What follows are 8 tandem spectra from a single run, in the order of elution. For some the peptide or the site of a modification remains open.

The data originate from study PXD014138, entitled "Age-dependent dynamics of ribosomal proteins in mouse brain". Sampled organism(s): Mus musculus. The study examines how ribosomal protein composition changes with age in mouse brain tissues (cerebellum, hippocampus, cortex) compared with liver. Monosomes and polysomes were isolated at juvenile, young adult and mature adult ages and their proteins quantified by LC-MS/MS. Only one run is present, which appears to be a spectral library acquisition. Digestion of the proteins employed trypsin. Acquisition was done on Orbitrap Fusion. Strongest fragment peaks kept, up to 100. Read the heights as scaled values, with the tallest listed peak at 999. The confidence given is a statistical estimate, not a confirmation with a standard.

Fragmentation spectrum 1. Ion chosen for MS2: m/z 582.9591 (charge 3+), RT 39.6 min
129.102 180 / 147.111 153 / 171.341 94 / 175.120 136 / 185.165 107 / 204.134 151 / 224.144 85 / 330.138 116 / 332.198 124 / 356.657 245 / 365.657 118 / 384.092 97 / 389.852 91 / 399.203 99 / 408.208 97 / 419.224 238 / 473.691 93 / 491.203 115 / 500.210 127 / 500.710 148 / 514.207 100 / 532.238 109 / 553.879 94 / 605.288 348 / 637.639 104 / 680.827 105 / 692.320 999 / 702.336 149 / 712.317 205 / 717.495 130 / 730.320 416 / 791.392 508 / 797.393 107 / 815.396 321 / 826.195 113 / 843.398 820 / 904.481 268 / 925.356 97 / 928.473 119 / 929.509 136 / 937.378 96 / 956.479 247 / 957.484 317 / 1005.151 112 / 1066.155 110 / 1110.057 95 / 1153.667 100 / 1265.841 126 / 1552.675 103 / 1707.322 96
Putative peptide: DERNQSIIVSGESGAGK 99%
Formula: C70H119N23O29
Theoretical neutral mass: 1745.8544 Da
Bond coverage: 9 of 16
Organism: Mus musculus
Order not fixed by the main ion series: D1-S6, G11-E12, G14-A15
Annotated peaks: y1 = 147.11, y2 = 204.13, y4 = 332.20, y5 = 419.22, y7 = 605.29, y8 = 692.32, y9 = 791.39, y10 = 904.48, b6 = 730.32, b6^2+ = 365.66, b7 = 843.40, b8 = 956.48, y1-H2O = 129.10, b6-H2O^2+ = 356.66, a7 = 815.40, internal NQS = 330.14

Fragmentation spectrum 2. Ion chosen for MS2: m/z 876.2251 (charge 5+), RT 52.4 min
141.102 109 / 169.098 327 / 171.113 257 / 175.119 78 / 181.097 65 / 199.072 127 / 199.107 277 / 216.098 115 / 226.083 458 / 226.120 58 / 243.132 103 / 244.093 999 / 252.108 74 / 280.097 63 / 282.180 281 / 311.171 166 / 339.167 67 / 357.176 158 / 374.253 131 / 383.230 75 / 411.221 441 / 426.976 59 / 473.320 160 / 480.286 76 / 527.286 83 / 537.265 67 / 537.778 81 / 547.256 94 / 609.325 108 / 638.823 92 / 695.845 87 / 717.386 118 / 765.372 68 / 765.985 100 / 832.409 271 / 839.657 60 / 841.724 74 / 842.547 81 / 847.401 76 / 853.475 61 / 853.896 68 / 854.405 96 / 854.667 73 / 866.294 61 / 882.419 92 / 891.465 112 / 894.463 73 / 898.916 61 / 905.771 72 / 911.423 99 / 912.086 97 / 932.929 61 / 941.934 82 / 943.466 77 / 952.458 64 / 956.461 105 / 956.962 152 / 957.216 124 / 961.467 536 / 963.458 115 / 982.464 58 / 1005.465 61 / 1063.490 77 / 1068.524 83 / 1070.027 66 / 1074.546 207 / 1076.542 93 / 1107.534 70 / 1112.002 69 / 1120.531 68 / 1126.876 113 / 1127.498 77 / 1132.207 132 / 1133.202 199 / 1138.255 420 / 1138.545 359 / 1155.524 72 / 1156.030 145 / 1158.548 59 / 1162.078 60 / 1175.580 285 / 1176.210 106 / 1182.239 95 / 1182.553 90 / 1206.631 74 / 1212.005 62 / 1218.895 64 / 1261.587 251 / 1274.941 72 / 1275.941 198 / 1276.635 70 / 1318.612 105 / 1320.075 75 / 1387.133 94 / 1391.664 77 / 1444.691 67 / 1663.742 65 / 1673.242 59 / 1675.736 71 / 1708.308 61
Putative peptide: ENIPTPALEPQTTVIHNPDGNKESTESSNTTIEDEDVKAR 99%
Formula: C182H294N52O73
Theoretical neutral mass: 4376.0892 Da
Bond coverage: 20 of 39
Organism: Mus musculus
Order not fixed by the main ion series: E1-N2, P4-T5, P6-A7, L8-I15, P18-D19, G20-N21, K22-T25, E26-S28, E35-D36, K38-A39
Annotated peaks: y1 = 175.12, y3 = 374.25, y4 = 473.32, y6 = 717.39, y7 = 832.41, y8 = 961.47, y9 = 1074.55, y9^2+ = 537.78, y10 = 1175.58, y11 = 1276.64, y11^2+ = 638.82, y12^2+ = 695.85, y15^2+ = 847.40, y19^2+ = 1070.03, y21^2+ = 1155.52, y23^2+ = 1261.59, y24^2+ = 1318.61, y25^2+ = 1387.13, y33^3+ = 1218.90, y35^3+ = 1274.94, b2 = 244.09, b3 = 357.18, b33^3+ = 1182.55, y8-H2O = 943.47, y10-NH3 = 1158.55, y17-NH3^2+ = 932.93, b2-H2O = 226.08, b3-H2O = 339.17, b5-H2O = 537.27, a2 = 216.10, internal PAL = 282.18, internal TPAL = 383.23, internal PALE = 411.22, internal PQTTV = 527.29, internal PTPALE = 609.33, y21^2+ isotope = 1156.03

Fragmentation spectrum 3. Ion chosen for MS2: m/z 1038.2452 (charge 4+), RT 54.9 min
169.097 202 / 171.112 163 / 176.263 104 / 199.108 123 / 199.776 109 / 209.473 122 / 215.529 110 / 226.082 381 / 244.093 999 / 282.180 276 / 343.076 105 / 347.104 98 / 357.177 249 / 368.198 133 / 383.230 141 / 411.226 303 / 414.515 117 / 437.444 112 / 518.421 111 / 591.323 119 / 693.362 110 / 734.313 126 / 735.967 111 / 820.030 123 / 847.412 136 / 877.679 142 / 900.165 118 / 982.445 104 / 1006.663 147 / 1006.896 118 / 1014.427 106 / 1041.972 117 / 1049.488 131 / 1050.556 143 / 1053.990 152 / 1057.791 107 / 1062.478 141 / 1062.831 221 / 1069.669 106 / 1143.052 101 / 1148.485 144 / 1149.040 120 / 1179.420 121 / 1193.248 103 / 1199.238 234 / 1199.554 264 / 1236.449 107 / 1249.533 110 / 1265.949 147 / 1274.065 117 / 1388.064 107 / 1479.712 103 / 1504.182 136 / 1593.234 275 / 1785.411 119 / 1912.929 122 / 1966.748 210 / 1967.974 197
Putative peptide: ENIPTPALEPQTTVIHNPDGNKESTESSNTTIEDEDVK 60% / something else 40%
Annotated peaks: y6 = 734.31, y7 = 847.41, y9 = 1049.49, y19^2+ = 1041.97, y29^2+ = 1593.23, y29^3+ = 1062.48, y33^3+ = 1199.24, b2 = 244.09, b3 = 357.18, b2-H2O = 226.08, internal PAL = 282.18, internal TPAL = 383.23, internal PALE = 411.23

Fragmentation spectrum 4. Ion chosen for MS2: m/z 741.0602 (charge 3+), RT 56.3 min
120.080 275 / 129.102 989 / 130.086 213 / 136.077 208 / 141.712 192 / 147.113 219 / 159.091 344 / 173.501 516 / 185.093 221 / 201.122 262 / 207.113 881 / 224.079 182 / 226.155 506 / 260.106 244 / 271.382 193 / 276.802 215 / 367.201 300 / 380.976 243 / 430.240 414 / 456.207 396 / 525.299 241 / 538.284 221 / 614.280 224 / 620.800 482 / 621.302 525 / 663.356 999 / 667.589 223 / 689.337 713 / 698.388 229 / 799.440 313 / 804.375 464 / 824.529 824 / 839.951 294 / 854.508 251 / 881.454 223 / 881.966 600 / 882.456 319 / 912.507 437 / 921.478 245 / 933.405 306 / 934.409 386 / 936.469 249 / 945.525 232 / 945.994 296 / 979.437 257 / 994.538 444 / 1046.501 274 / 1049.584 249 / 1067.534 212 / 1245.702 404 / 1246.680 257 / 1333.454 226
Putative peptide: SFPKDDASKPVHLTAFLGYK 90%
Formula: C104H157N25O29
Theoretical neutral mass: 2220.1579 Da
Bond coverage: 9 of 19
Organism: Mus musculus
Order not fixed by the main ion series: S1-P3, D5-K9, P10-V11, A15-L17, G18-Y19
Annotated peaks: y1 = 147.11, y3 = 367.20, y6 = 698.39, y7 = 799.44, y8 = 912.51, y9 = 1049.58, y9^2+ = 525.30, y11 = 1245.70, y16^2+ = 881.45, y17^2+ = 945.53, y1-H2O = 129.10, y1-NH3 = 130.09, a2 = 207.11, internal PKDD = 456.21, internal PKDDAS = 614.28, imm. F = 120.08, imm. Y = 136.08

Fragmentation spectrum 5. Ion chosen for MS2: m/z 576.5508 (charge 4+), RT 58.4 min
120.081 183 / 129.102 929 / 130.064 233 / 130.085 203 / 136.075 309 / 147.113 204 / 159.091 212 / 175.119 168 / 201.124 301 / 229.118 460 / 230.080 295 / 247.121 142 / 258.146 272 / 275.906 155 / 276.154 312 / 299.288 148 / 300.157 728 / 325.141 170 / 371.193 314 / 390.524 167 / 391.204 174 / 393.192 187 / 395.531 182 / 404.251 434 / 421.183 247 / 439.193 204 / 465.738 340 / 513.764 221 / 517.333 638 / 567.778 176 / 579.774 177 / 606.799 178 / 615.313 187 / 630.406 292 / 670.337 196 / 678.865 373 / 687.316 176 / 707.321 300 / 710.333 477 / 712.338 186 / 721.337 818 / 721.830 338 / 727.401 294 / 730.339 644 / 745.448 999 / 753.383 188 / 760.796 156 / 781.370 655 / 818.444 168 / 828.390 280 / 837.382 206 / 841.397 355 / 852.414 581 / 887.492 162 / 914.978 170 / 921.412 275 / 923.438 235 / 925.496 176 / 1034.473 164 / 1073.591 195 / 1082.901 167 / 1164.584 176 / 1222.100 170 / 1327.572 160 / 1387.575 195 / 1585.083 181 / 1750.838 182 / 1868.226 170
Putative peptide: ETAHWKPPPWNDVDILKEK 99%
Formula: C107H159N27O30
Theoretical neutral mass: 2302.1746 Da
Bond coverage: 11 of 18
Organism: Mus musculus
Order not fixed by the main ion series: E1-H4, W5-P7, P9-W10, N11-D12
Annotated peaks: y1 = 147.11, y2 = 276.15, y3 = 404.25, y4 = 517.33, y5 = 630.41, y6 = 745.45, y9 = 1073.59, y11^2+ = 678.87, y12^2+ = 727.40, b4 = 439.19, b12^2+ = 730.34, b14^2+ = 837.38, y1-H2O = 129.10, y1-NH3 = 130.09, y2-H2O = 258.15, y11-NH3^2+ = 670.34, b4-H2O = 421.18, b9-H2O^2+ = 513.76, b10-H2O^2+ = 606.80, b12-H2O^2+ = 721.34, b12-NH3^2+ = 721.83, b14-H2O^2+ = 828.39, imm. W = 159.09

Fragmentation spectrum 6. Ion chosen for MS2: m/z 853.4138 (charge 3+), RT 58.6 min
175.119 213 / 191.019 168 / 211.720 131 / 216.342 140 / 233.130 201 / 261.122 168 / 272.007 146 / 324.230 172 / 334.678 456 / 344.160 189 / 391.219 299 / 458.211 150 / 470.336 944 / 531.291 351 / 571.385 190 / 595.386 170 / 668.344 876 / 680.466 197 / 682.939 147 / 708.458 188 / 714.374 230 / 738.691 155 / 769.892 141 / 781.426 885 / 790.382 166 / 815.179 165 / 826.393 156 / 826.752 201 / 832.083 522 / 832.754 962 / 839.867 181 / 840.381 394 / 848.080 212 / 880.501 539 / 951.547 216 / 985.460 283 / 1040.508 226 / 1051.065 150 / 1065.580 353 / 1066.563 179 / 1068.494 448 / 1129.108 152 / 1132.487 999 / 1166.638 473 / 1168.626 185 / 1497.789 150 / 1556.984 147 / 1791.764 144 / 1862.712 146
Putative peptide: [Gln->pyro-Glu]-QVSLSDRESM[Oxidation]PYTNAVIHEVQR 90%
Formula: C108H172N32O38S
Theoretical neutral mass: 2557.2231 Da
Bond coverage: 10 of 21
Organism: Mus musculus
Order not fixed by the main ion series: Q1-S9, P11-Y12, E19-Q21
Annotated peaks: y1 = 175.12, y4 = 531.29, y5 = 668.34, y5^2+ = 334.68, y6 = 781.43, y6^2+ = 391.22, y7 = 880.50, y8 = 951.55, y9 = 1065.58, y10 = 1166.64, b9 = 985.46, b10 = 1132.49, b15^2+ = 839.87, b10-CH4SO = 1068.49, parent-CH4SO^3+ = 832.08, internal PY-CO = 233.13, internal PY = 261.12

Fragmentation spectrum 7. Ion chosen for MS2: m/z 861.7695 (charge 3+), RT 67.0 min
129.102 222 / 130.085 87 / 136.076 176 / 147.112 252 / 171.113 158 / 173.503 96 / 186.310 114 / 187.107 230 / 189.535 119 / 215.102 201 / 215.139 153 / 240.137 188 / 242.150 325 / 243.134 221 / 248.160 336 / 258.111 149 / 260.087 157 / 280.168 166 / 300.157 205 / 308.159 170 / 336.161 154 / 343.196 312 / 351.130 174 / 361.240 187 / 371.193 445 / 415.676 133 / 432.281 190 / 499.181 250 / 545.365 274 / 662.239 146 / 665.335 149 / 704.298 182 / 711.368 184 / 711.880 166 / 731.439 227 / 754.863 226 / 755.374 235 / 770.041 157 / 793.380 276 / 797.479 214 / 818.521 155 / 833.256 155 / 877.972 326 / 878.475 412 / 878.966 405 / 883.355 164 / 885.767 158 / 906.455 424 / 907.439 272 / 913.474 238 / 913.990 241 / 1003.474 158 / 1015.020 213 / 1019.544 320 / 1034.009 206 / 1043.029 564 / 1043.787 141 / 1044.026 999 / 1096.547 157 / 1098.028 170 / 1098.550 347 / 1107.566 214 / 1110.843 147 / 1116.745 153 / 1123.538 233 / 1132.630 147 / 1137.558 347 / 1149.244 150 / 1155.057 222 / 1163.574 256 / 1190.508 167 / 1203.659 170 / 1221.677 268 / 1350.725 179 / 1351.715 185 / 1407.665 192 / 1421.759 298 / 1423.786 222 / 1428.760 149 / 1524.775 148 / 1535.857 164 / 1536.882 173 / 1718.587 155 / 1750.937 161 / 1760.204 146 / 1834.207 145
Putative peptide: AGLEQGSDAGYLAESQKFGELALTK 99%
Formula: C113H179N29O40
Theoretical neutral mass: 2582.2864 Da
Bond coverage: 13 of 24
Organism: Mus musculus
Order not fixed by the main ion series: A1-L3, G6-A9, G10-L12, S15-F18, G19-E20
Annotated peaks: y1 = 147.11, y2 = 248.16, y3 = 361.24, y4 = 432.28, y5 = 545.37, y7 = 731.44, y11 = 1221.68, y12 = 1350.73, y13 = 1421.76, y16^2+ = 877.97, y20^2+ = 1043.03, b3 = 242.15, b4 = 371.19, y1-H2O = 129.10, y1-NH3 = 130.09, y11-H2O = 1203.66, y20-H2O^2+ = 1034.01, y21-NH3^2+ = 1098.55, a4 = 343.20, internal GSD = 260.09, internal GLE = 300.16, imm. Y = 136.08, y16^2+ isotope = 878.48
Likely interfering peptide: DVTDC[Carbamidomethyl]LLIEMEKEK/2 at m/z 861.92, with b2 = 215.10, y6 = 793.38, y7 = 906.46, y8 = 1019.54, y9 = 1132.63

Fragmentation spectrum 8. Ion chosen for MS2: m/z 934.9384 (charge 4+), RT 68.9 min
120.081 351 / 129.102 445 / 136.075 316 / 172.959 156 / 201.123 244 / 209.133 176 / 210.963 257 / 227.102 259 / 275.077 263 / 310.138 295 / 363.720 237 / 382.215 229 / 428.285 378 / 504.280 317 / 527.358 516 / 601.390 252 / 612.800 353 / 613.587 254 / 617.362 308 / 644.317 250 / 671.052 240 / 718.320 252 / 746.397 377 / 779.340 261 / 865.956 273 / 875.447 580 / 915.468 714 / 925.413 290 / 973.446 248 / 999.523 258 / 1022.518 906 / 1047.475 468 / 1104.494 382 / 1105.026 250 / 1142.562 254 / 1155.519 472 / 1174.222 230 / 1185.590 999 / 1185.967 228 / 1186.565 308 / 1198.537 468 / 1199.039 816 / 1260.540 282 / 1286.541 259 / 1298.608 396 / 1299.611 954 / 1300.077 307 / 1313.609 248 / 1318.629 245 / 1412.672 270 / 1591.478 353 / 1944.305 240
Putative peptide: KTVVVNC[Carbamidomethyl]NPETVSTDFDEC[Carbamidomethyl]DKLYFEELSLER 90%
Formula: C161H250N40O58S2
Theoretical neutral mass: 3735.7284 Da
Bond coverage: 13 of 30
Organism: Mus musculus
Order not fixed by the main ion series: K1-V4, N6-N8, P9-E10, T11-V12, S13-T14, D15-F16, D17-L22, S28-R31
Annotated peaks: y4 = 504.28, y5 = 617.36, y6 = 746.40, y7 = 875.45, y8 = 1022.52, y9 = 1185.59, y15^2+ = 973.45, y17^2+ = 1104.49, y19^2+ = 1198.54, y21^2+ = 1298.61, b4 = 428.29, b5 = 527.36, b8 = 915.47, b11-H2O^2+ = 612.80, internal TV = 201.12, internal PE = 227.10, imm. F = 120.08, imm. Y = 136.08, y19^2+ isotope = 1199.04